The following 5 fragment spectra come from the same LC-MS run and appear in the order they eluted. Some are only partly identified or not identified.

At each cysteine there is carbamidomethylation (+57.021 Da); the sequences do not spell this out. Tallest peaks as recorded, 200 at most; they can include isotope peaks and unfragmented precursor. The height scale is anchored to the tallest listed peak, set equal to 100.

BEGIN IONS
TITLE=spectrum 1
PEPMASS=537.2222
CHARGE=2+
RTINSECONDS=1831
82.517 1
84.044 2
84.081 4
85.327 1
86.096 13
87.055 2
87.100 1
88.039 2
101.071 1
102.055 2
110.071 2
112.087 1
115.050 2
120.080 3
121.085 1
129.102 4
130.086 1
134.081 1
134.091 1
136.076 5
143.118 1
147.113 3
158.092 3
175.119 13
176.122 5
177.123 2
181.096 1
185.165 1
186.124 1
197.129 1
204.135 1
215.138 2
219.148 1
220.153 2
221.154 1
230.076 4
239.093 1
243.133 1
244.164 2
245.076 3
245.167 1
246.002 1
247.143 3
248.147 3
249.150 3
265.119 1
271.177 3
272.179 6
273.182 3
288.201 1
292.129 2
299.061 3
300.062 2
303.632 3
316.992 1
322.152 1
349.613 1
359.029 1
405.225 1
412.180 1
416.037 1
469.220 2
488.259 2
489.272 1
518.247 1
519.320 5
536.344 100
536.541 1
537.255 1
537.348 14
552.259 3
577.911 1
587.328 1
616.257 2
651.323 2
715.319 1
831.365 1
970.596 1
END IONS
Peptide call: GGDEVM(+15.99)FM(+15.99)R
Match probability: 99%
Modifications: oxidation on M6 and oxidation on M8; Stretches of unproven order: none
Identified fragments: y1 +R (175.119), y2 +M(+15.99) (322.152), y3 +F (469.220), y4 +M(+15.99) (616.257), y5 +V (715.319), b2 +GG (115.050), b3 +D (230.076), y1-NH3 (158.092), y3-CH4SO (405.225), y4-CH4SO (552.259), y5-CH4SO (651.323), a2 (87.055), Imm-E-H2O (84.044), Imm-D (88.039), Imm-E (102.055), Imm-R-NH3 (112.087), Imm-F (120.080), Imm-F 13C (121.085)

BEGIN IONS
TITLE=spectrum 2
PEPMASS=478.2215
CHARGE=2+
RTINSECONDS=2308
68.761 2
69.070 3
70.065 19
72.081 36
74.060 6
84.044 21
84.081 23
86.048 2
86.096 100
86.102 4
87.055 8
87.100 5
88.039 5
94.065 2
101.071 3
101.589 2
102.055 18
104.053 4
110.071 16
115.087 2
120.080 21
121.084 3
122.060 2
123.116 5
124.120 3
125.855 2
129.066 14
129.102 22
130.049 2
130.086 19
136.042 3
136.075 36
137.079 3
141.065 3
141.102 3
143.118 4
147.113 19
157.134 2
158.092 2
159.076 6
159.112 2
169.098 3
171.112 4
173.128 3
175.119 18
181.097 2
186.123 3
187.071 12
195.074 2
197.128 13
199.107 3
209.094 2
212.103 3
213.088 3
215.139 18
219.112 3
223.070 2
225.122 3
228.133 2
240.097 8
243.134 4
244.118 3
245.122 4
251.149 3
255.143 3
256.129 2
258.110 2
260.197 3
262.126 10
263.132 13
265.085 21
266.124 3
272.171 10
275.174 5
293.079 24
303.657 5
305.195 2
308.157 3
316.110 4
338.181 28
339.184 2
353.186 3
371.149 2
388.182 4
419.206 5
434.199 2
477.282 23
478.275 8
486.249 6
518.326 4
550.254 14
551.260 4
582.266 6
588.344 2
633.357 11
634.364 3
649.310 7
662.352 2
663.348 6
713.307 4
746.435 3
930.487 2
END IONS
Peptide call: ELYMM(+15.99)PR
Match probability: 95%
Modifications: oxidation on M5; Stretches of unproven order: E1-L2
Identified fragments: y1 +R (175.119), y2 +P (272.171), y3 +M(+15.99) (419.206), y4 +M (550.254), y5 +Y (713.307), b2 +EL (243.134), y1-NH3 (158.092), y2-NH3 (255.143), y4-CH4SO (486.249), y5-CH4SO (649.310), b2-H2O (225.122), b3-H2O (388.182), a1 (102.055), a2 (215.139), Imm-P (70.065), Imm-E-H2O (84.044), Imm-L/I (86.096), Imm-M (104.053), Imm-Y (136.075), Imm-L/I 13C (87.100), Imm-Y 13C (137.079), y4 13C (551.260)

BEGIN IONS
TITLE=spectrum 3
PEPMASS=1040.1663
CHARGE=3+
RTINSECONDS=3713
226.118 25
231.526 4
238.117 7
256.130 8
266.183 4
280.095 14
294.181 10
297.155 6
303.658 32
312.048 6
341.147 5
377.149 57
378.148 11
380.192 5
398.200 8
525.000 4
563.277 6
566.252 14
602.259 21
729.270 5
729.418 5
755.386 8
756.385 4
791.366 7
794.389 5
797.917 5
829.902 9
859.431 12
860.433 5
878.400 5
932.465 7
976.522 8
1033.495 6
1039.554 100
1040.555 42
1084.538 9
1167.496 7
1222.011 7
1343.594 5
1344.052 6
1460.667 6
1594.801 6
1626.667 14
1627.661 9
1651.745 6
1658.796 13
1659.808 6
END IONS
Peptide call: TPAQLAGHM(+15.99)QTHLGGAAPPVPGDAPQPQPTC
Match probability: 60%
Competing matches: another sequence or form (40%)
Identified fragments: y2 +TC (280.095), y3 +P (377.149), y5 +PQ (602.259), y11 (1167.496), y14 +PPV (1460.667), b4 (398.200), b16^2+ (794.389), b17 +A (1658.796), b17^2+ (829.902), b4-H2O (380.192), b9-CH4SO (859.431), b10-H2O (1033.495), b17-CH4SO (1594.801), int(PPV) (294.181), int(PAQ) (297.155), int(PGDA) (341.147), int(PPVPGD) (563.277), int(PGDAPQ) (566.252), y3 13C (378.148), b9-CH4SO 13C (860.433), b17 13C (1659.808)

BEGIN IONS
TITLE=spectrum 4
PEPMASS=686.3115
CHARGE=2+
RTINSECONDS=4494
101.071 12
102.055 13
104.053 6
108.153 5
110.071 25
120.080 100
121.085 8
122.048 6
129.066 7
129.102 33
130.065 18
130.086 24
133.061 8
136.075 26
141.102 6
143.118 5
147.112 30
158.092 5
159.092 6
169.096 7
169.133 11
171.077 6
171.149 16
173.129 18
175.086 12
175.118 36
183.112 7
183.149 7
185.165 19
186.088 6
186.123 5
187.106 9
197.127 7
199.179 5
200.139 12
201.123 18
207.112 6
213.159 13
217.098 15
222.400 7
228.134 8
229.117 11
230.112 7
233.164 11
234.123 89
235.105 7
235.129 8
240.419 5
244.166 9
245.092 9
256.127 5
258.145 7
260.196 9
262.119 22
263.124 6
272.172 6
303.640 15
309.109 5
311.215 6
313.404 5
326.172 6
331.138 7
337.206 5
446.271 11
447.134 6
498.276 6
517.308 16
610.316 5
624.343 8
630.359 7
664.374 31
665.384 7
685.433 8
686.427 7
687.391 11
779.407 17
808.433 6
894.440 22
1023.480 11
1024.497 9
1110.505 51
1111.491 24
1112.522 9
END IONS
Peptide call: NFSEDDFASALR
Match probability: 99%
Modifications: none; Stretches of unproven order: N1-F2, S9-L11
Identified fragments: y1 +R (175.118), y4 +SAL (446.271), y5 +A (517.308), y6 +F (664.374), y7 +D (779.407), y8 +D (894.440), y9 +E (1023.480), y10 +S (1110.505), b2 +NF (262.119), y1-NH3 (158.092), b2-NH3 (245.092), b3-H2O (331.138), a2 (234.123), int(ASA) (230.112), int(SEDD) (447.134), Imm-E (102.055), Imm-F (120.080), Imm-F 13C (121.085), a2 13C (235.129), b2 13C (263.124)

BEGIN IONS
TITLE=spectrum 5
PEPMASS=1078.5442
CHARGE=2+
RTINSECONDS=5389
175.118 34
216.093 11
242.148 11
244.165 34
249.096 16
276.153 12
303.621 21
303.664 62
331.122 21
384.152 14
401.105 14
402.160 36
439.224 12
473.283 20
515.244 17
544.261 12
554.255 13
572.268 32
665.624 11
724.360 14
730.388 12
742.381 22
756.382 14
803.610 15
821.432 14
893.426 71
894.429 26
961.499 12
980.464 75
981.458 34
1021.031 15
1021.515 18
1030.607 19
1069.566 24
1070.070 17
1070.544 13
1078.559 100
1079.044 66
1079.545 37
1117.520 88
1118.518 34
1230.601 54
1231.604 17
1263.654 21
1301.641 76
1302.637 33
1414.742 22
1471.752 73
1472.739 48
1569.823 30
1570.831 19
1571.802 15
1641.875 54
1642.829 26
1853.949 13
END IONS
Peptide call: DSGAALGLGIALHSPCYAQVR
Match probability: 99%
Modifications: only the fixed ones; Stretches of unproven order: S2-A4, P15-Y17, A18-V20
Identified fragments: y1 +R (175.118), y4 +AQV (473.283), y7 +PCY (893.426), y8 +S (980.464), y9 +H (1117.520), y10 +L (1230.601), y11 +A (1301.641), y12 +I (1414.742), y13 +G (1471.752), y15 +GL (1641.875), y15^2+ (821.432), y20^2+ (1021.031), b4 (331.122), b5 +A (402.160), b6 +L (515.244), b7 +G (572.268), b9 +LG (742.381), b14 (1263.654), b5-H2O (384.152), b7-H2O (554.255), b9-H2O (724.360), int(ALG) (242.148), y7 13C (894.429), y8 13C (981.458), y9 13C (1118.518), y10 13C (1231.604), y11 13C (1302.637)

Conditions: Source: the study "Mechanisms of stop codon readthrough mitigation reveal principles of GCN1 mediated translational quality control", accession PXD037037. Species listed for the study: Caenorhabditis elegans and Homo sapiens. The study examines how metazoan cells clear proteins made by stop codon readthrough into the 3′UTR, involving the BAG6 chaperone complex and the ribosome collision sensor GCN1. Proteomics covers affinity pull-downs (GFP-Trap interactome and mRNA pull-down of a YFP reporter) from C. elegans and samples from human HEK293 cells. The peptides come from proteins digested with trypsin. The mass spectrometer used was Q Exactive HF, with HCD as the fragmentation method.